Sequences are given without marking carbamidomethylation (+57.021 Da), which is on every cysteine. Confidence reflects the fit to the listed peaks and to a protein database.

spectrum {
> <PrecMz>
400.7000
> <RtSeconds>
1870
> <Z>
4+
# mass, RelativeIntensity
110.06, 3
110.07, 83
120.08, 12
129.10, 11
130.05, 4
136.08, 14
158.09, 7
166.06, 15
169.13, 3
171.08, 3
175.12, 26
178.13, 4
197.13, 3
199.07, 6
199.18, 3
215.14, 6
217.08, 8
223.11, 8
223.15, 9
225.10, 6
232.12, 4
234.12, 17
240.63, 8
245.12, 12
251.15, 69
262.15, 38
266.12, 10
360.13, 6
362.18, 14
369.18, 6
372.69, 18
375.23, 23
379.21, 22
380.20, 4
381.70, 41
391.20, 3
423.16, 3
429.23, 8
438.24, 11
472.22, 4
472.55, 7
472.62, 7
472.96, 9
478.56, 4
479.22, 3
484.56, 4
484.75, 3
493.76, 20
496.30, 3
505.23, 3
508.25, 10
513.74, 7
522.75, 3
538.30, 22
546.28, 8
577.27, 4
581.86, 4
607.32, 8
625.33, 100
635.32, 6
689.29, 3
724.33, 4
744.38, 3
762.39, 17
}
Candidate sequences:
1. IHQESELHSYLSR via the M+1 peak, probability 90%
Molecular formula: C69H107N21O23
Calculated monoisotopic mass: 1597.7849 Da
Share of listed intensity explained: 76%
Cleavages seen: 10 of 12
Peak assignments:
immonium H: 110.07
immonium Y: 136.08
y1-17: 158.09
y1: 175.12
int ES-18: 199.07
int ES: 217.08
a2: 223.15
int HS: 225.10
y2-17: 245.12
b2: 251.15
y2: 262.15
int HQ: 266.12
b3-17: 362.18
y6-18^2: 372.69
y3: 375.23
b3: 379.21
y6^2: 381.70
y7-18^2: 429.23
y7^2: 438.24
b8-17^2: 479.22
y8-18^2: 493.76
b4: 508.25
y4: 538.30
y9^2: 546.28
b5-18: 577.27
y5-18: 607.32
y5: 625.33
b6: 724.33
y6-18: 744.38
y6: 762.39

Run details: Taxonomy: Homo sapiens. Enzyme used for proteolysis: trypsin. Which fragmentation method? HCD.